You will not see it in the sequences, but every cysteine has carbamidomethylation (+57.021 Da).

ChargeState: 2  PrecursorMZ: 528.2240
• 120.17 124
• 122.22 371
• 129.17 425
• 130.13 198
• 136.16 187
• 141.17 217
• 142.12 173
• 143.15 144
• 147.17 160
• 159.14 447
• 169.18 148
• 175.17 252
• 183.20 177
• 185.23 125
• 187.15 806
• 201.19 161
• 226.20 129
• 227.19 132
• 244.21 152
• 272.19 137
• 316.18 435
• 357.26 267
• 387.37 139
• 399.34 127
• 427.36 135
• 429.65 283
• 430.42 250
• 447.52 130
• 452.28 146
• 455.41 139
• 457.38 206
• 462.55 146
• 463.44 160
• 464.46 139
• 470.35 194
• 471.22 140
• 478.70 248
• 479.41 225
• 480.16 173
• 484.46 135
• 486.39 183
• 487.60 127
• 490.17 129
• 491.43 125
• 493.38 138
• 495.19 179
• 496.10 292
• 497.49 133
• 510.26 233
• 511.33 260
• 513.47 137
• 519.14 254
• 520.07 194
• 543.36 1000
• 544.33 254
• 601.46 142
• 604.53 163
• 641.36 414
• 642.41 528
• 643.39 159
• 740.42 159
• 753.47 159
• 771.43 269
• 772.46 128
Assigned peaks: 175.17 [y_1] | 455.41 [y_3] | 641.36 [y_5] | 740.42 [y_6] | 187.15 [b_2] | 316.18 [b_3] | 244.21 [y_2-H3PO4] | 357.26 [y_3-H3PO4] | 486.39 [y_4-H3PO4] | 543.36 [y_5-H3PO4] | 642.41 [y_6-H3PO4] | 771.43 [y_7-H3PO4] | 169.18 [b_2-H2O] | 159.14 [a_2] | 479.41 [parent-H3PO4 2+] | 544.33 [y_5-H3PO4 M+1] | 643.39 [y_6-H3PO4 M+1] | 772.46 [y_7-H3PO4 M+1]
Top candidate: GEEVGELS(ph)R [very strong]
Mods: phosphorylation on S8
Molecular formula: C39H67N12O20P
Precursor mass error: +0.2 ppm
Matched intensity: 42%
Bond coverage: 5 of 8
Organism: Homo sapiens
Measured neutral mass: 1054.433 Da
Order taken from the database: G1-E2, G5-E6, L7-S8

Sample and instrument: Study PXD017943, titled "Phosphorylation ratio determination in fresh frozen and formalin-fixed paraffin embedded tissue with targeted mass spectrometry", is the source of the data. The biological material was derived from Homo sapiens. Analysis was carried out on Orbitrap Fusion Lumos. Fragments were measured at unit resolution, so match them within 0.5 m/z.